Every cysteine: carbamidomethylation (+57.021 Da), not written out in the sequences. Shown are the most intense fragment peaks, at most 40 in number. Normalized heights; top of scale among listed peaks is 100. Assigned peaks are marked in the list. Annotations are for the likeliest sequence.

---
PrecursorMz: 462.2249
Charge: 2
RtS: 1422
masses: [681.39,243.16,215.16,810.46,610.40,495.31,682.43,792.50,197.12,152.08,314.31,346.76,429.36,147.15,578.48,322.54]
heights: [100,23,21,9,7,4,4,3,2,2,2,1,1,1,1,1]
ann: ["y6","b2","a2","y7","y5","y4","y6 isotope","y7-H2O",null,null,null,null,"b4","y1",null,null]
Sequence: LEADNAYK (0.99)
Modifications: none
Monoisotopic mass: 922.4396 Da
Intensity explained: 95%
Bond coverage: 5 of 7
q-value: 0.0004
Protein: Methylcytosine dioxygenase TET (Tet, M9NEY8)
Taxon: Drosophila melanogaster
Observed mass: 922.435 Da

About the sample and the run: Derived from Drosophila melanogaster. Experimental condition: strain: S2; material: cells, immunoprecipitated gel band. Enzyme used for proteolysis: trypsin. Instrument: LTQ Orbitrap Elite; fragmentation: CID. Low-resolution MS/MS; allow 0.5 m/z on fragment masses.